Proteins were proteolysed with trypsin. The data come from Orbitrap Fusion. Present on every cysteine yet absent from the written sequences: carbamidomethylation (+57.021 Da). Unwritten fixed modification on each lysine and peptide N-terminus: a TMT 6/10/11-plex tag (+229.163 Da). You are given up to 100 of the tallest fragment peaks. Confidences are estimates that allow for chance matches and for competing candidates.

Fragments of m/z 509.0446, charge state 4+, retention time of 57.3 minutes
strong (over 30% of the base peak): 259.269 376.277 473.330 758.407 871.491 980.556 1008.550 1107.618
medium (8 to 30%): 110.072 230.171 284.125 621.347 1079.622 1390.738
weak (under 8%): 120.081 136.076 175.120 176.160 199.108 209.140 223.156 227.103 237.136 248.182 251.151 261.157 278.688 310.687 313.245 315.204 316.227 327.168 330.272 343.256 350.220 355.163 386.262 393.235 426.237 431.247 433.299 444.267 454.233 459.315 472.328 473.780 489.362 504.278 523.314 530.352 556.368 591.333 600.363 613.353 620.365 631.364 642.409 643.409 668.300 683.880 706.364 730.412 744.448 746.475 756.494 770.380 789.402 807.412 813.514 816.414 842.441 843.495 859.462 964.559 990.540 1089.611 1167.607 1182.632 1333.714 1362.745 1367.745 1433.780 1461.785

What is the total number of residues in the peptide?
Its length is 14 residues.

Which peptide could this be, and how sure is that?
YDIHIHVPEGAVPK, 0.99

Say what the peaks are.
y(2) 473.330
b(6) 1008.550
b(5) 871.491
b(4) 758.407
b(7) 1107.618
a(6) 980.556
y(1) 376.277
a(7) 1079.622
tag ion 230.171
imm. H 110.072
PEG internal 284.125
b(3) 621.347
b(10) 1390.738
PEGA internal 355.163
a(4) 730.412
a(5) 843.495
b(11) 1461.785
HV-CO internal 209.140
b(9) 1333.714
imm. Y 136.076
PE internal 227.103
b(6)-H2O 990.540
a(11) 1433.780
HV internal 237.136
b(7)-H2O 1089.611
a(10) 1362.745
IH internal 251.151
IH-CO internal 223.156
PE-CO internal 199.108
b(1) 393.235
IHV internal 350.220
PEGAV internal 454.233
Probably co-isolated: DVFDTVPM(ox)K (3+), giving b(2) 444.267, y(2) 523.314, b(3) 591.333, y(3) 620.365, b(4) 706.364, b(5) 807.412